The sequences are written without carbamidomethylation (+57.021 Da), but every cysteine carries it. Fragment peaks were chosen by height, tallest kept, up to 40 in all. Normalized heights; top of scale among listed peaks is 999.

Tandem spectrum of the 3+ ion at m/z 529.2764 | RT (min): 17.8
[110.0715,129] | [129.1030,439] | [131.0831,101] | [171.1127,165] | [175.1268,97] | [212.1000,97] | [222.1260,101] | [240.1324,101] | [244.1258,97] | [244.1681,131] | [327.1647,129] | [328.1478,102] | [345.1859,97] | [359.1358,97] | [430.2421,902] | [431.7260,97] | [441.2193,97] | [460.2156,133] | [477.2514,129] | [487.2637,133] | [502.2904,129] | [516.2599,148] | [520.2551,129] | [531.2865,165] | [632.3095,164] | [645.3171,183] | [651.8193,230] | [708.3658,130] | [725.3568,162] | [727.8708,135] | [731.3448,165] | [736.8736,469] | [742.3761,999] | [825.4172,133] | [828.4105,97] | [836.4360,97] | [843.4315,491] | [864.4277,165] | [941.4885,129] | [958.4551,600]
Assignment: IGITDKDTPNTPASR 99%
PTMs: none
Formula: C66H112N20O25
Precursor mass error: -2.1 ppm
Share of listed intensity explained: 57%
Cleavages seen: 9 of 14
Order not fixed by the main ion series: T4-K6, P12-R15
Ion assignments:
171.1127 → b2
430.2421 → y4
531.2865 → y5
651.8193 → y12^2
708.3658 → y13^2
725.3568 → y7-NH3
727.8708 → y14-H2O^2
736.8736 → y14^2
742.3761 → y7
825.4172 → y8-H2O
843.4315 → y8
941.4885 → b9
958.4551 → y9

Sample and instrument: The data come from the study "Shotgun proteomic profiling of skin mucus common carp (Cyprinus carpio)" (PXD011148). Organism of origin: Cyprinus carpio. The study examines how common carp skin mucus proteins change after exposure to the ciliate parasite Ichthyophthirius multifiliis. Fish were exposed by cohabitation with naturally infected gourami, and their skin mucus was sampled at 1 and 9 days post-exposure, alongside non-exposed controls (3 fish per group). Sample details: material: skin mucus; treatment: Ichthyophthirius multifiliis exposure by cohabitation; time: 9 days post-exposure; group: exposed 9 days. Cleaved with trypsin. Acquisition was done on TripleTOF 5600.